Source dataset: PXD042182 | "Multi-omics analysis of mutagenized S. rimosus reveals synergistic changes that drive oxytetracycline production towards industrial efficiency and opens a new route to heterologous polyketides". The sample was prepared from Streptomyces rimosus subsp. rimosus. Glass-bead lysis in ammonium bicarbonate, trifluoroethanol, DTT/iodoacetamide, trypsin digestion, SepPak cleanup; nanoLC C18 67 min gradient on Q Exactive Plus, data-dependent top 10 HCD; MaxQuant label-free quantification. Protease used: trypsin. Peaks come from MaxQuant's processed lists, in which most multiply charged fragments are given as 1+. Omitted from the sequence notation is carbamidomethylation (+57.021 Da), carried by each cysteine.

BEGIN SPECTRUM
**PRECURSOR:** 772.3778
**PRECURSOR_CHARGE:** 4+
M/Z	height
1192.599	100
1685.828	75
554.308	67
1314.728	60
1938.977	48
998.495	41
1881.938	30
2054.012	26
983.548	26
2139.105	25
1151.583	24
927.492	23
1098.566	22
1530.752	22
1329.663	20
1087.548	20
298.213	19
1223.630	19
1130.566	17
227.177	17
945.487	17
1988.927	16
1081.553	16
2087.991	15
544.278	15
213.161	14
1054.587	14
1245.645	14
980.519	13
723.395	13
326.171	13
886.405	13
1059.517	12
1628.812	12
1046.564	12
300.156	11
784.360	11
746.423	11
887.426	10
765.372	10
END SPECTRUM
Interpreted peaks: y8 = 746.423; y10 +YA = 980.519; y12 +PD = 1192.599; y13 +H = 1329.663; y15^2 +AE = 765.372; y17 +GV = 1685.828; y19 +PV = 1881.938; y20 +G = 1938.977; y21 +N(deam) = 2054.012; b3 +IAD = 300.156; b16 = 1628.812
Best match: IADAETVFWN(deam)GPVGVAEHPDYAGGTTAIAR
ID confidence: 70%
Other candidates: IADAETVFWNGPVGVAEHPDYAGGTTAIAR at M+1, 5%
The extra dalton could be deamidation or an isotope peak.